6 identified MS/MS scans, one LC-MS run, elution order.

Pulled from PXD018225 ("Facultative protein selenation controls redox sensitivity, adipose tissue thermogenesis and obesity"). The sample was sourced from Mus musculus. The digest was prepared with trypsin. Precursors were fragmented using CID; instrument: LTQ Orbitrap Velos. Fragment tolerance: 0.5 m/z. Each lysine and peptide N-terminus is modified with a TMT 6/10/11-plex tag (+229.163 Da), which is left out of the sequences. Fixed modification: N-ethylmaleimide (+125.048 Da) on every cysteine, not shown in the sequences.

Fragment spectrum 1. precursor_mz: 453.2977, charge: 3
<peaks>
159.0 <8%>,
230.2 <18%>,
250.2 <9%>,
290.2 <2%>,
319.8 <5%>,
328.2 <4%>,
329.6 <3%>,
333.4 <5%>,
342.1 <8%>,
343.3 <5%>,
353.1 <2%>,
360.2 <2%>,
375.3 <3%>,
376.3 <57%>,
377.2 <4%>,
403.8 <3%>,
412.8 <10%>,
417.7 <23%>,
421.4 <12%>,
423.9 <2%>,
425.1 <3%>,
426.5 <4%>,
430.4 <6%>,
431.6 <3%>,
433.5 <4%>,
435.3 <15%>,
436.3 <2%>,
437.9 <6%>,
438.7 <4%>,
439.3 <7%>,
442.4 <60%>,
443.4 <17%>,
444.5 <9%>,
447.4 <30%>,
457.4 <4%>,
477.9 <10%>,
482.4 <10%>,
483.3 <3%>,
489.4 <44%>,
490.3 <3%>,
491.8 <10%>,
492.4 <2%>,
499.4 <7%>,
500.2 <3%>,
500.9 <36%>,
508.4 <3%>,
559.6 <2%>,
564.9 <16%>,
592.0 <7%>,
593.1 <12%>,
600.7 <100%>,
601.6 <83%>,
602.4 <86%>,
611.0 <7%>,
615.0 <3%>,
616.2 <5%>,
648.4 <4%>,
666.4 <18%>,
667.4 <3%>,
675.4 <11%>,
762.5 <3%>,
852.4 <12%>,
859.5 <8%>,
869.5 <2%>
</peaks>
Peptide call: LRPSWIK
How sure: 99%
Could also be: none in contention
Modifications: only the fixed ones
Explained intensity: 31%
Fragment assignments: 376.3 is y1+, 489.4 is y2+, 675.4 is y3+, 762.5 is y4+, 859.5 is y5+, 430.4 is y5++, 508.4 is y6++, 499.4 is b2+, 250.2 is b2++, 869.5 is b5+, 435.3 is b5++, 491.8 is b6++, 421.4 is y5-H2O++, 482.4 is b2-NH3+, 666.4 is b4-NH3+, 447.4 is parent-H2O+++, 159.0 is Imm-W, 377.2 is y1+ isotope, 483.3 is b2-NH3+ isotope, 490.3 is y2+ isotope, 500.2 is b2+ isotope, 667.4 is b4-NH3+ isotope

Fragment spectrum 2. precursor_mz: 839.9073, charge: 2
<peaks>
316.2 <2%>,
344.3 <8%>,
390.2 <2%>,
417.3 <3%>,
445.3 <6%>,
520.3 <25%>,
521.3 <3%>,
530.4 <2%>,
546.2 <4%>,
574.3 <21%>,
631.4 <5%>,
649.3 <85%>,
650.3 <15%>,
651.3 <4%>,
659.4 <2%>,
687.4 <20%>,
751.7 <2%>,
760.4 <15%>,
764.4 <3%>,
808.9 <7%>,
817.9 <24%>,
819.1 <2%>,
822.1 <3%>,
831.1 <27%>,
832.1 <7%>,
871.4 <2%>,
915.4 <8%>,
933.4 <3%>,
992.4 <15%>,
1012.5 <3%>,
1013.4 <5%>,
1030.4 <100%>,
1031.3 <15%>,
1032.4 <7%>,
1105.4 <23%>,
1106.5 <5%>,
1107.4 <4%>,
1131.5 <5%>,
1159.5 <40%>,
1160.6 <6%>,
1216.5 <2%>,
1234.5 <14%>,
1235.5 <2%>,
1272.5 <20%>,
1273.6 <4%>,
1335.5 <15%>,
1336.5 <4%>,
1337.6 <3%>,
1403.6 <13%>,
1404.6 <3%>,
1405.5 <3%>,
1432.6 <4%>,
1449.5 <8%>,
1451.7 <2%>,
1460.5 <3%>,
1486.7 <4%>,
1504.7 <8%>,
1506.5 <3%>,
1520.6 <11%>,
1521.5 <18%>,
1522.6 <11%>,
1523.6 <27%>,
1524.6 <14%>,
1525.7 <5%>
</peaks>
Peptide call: NTEICDELMTR
How sure: 99%
Could also be: none in contention
Modifications: only the fixed ones
Explained intensity: 74%
Fragment assignments: 520.3 is y4+, 649.3 is y5+, 764.4 is y6+, 992.4 is y7+, 1105.4 is y8+, 1234.5 is y9+, 1335.5 is y10+, 344.3 is b1+, 445.3 is b2+, 574.3 is b3+, 687.4 is b4+, 915.4 is b5+, 1030.4 is b6+, 1159.5 is b7+, 1272.5 is b8+, 1403.6 is b9+, 1504.7 is b10+, 390.2 is y3-NH3+, 631.4 is y5-H2O+, 1216.5 is y9-H2O+, 1012.5 is b6-H2O+, 1013.4 is b6-NH3+, 1486.7 is b10-H2O+, 316.2 is a1+, 417.3 is a2+, 546.2 is a3+, 659.4 is a4+, 1131.5 is a7+, 831.1 is parent-H2O++, 521.3 is y4+ isotope, 650.3 is y5+ isotope, 1031.3 is b6+ isotope, 1106.5 is y8+ isotope, 1160.6 is b7+ isotope, 1235.5 is y9+ isotope, 1273.6 is b8+ isotope, 1336.5 is y10+ isotope, 1404.6 is b9+ isotope

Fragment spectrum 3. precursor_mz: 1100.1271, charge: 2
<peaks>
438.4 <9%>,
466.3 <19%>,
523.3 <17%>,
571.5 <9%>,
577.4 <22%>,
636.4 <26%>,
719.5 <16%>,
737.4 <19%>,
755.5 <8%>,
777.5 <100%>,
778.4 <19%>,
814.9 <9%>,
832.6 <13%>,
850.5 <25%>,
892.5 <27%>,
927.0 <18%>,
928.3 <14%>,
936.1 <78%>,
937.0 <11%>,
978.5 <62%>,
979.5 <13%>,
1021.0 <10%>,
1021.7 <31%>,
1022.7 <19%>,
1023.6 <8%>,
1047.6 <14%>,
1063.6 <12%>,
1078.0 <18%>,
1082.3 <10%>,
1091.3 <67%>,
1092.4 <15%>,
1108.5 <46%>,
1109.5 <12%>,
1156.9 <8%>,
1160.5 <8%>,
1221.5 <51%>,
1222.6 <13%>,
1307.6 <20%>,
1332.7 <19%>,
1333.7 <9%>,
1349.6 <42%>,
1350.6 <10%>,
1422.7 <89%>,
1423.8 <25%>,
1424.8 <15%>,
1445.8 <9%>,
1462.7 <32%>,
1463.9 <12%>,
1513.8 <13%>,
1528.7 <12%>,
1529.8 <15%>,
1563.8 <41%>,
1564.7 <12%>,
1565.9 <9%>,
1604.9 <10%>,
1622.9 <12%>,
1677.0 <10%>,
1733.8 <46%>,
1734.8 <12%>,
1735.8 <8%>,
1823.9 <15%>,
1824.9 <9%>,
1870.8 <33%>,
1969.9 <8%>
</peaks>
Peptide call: VHGLTLQISEDSLSNK
How sure: 99%
Could also be: none in contention
Modifications: only the fixed ones
Explained intensity: 82%
Fragment assignments: 577.4 is y3+, 777.5 is y5+, 892.5 is y6+, 1021.7 is y7+, 1108.5 is y8+, 1221.5 is y9+, 1349.6 is y10+, 1462.7 is y11+, 1563.8 is y12+, 1677.0 is y13+, 1733.8 is y14+, 1870.8 is y15+, 936.1 is y15++, 466.3 is b2+, 523.3 is b3+, 636.4 is b4+, 737.4 is b5+, 850.5 is b6+, 978.5 is b7+, 1307.6 is b10+, 1422.7 is b11+, 755.5 is b12++, 1622.9 is b13+, 1823.9 is b15+, 1445.8 is y11-NH3+, 719.5 is b5-H2O+, 832.6 is b6-H2O+, 1160.5 is b9-H2O+, 1604.9 is b13-H2O+, 438.4 is a2+, 1063.6 is a8+, 1091.3 is parent-H2O++, 778.4 is y5+ isotope, 979.5 is b7+ isotope, 1022.7 is y7+ isotope, 1109.5 is y8+ isotope, 1222.6 is y9+ isotope, 1350.6 is y10+ isotope, 1423.8 is b11+ isotope, 1463.9 is y11+ isotope, 1564.7 is y12+ isotope, 1734.8 is y14+ isotope, 1824.9 is b15+ isotope

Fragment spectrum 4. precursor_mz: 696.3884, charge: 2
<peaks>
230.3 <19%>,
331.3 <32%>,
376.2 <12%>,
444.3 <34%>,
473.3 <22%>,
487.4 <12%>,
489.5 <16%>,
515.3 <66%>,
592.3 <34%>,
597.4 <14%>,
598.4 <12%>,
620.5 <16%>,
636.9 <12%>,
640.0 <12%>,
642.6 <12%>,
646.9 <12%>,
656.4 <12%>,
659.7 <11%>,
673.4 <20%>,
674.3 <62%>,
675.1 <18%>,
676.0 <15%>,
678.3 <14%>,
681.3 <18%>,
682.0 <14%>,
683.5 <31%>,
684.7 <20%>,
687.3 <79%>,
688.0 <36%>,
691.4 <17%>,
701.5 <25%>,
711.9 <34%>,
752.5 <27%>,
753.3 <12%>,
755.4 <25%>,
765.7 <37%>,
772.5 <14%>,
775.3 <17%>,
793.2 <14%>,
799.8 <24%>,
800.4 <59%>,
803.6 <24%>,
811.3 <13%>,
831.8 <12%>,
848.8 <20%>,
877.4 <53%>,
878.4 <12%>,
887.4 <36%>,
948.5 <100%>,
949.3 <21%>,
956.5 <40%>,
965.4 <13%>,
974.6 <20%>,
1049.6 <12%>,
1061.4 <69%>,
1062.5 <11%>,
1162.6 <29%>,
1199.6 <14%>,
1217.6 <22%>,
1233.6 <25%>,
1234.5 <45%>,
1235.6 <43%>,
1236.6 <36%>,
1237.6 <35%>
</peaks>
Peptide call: TLAWVSSWGR
How sure: 99%
Could also be: none in contention
Modifications: only the fixed ones
Explained intensity: 44%
Fragment assignments: 592.3 is y5+, 691.4 is y6+, 877.4 is y7+, 948.5 is y8+, 1061.4 is y9+, 331.3 is b1+, 444.3 is b2+, 515.3 is b3+, 701.5 is b4+, 800.4 is b5+, 974.6 is b7+, 1217.6 is b9+, 956.5 is b7-H2O+, 1199.6 is b9-H2O+, 487.4 is a3+, 673.4 is a4+, 772.5 is a5+, 687.3 is parent-H2O++, 878.4 is y7+ isotope, 949.3 is y8+ isotope, 1062.5 is y9+ isotope

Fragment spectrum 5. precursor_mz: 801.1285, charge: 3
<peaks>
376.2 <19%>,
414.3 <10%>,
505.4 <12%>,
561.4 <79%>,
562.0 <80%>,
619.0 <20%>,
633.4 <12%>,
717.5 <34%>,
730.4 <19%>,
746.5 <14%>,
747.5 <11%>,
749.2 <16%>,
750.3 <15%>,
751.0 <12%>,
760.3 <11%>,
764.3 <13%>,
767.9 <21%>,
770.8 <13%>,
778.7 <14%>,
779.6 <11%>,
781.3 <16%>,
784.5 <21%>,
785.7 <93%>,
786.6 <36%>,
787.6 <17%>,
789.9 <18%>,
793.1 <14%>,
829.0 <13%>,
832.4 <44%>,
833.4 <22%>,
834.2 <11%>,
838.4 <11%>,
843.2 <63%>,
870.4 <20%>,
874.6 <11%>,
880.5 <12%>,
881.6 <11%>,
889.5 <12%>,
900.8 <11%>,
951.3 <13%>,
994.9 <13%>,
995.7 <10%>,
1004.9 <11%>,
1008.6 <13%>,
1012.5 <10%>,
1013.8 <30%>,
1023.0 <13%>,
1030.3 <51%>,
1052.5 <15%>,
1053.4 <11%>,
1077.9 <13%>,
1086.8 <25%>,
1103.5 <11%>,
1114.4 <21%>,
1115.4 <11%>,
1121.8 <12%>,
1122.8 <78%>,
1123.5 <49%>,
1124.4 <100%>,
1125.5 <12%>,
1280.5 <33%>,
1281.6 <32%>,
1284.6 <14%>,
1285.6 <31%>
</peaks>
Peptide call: LASTDDGYIDLQFKK
How sure: 99%
Could also be: none in contention
Modifications: only the fixed ones
Explained intensity: 42%
Fragment assignments: 376.2 is y1+, 880.5 is y3+, 1008.6 is y4+, 1121.8 is y5+, 561.4 is y5++, 619.0 is y6++, 785.7 is y9++, 843.2 is y10++, 900.8 is y11++, 951.3 is y12++, 994.9 is y13++, 1030.3 is y14++, 414.3 is b2+, 717.5 is b5+, 832.4 is b6+, 889.5 is b7+, 1052.5 is b8+, 1280.5 is b10+, 1013.8 is b14++, 833.4 is b6+ isotope, 1053.4 is b8+ isotope, 1281.6 is b10+ isotope

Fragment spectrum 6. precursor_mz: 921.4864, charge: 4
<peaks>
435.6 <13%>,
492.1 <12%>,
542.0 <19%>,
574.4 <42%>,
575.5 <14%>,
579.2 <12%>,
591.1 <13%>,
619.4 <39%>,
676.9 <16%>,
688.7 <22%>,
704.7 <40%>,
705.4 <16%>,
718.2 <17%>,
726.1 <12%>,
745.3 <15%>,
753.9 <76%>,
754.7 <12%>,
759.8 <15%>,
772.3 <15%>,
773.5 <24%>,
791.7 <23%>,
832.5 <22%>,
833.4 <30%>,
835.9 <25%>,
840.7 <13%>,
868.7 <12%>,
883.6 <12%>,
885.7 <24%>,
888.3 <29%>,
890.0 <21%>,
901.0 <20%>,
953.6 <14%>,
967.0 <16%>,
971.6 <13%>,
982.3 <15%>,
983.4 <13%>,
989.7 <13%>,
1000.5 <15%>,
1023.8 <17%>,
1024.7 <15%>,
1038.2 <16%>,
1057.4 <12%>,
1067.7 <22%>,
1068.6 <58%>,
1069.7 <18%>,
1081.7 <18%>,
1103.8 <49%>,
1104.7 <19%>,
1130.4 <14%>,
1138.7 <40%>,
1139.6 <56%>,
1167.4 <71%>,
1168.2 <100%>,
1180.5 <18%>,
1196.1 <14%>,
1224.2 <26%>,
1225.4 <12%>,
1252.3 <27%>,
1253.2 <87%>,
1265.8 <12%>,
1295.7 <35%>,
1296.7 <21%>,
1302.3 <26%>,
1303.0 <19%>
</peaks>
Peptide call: SGTVPTPLVVGLGAACELAQQEMEYDHKR
How sure: 90%
Could also be: none in contention
Modifications: only the fixed ones
Explained intensity: 21%
Fragment assignments: 832.5 is y11++, 1067.7 is y14++, 1138.7 is y16++, 1167.4 is y17++, 1252.3 is y19++, 574.4 is b4+, 772.3 is b6+, 1081.7 is b9+, 1180.5 is b10+, 704.7 is b13++, 575.5 is b4+ isotope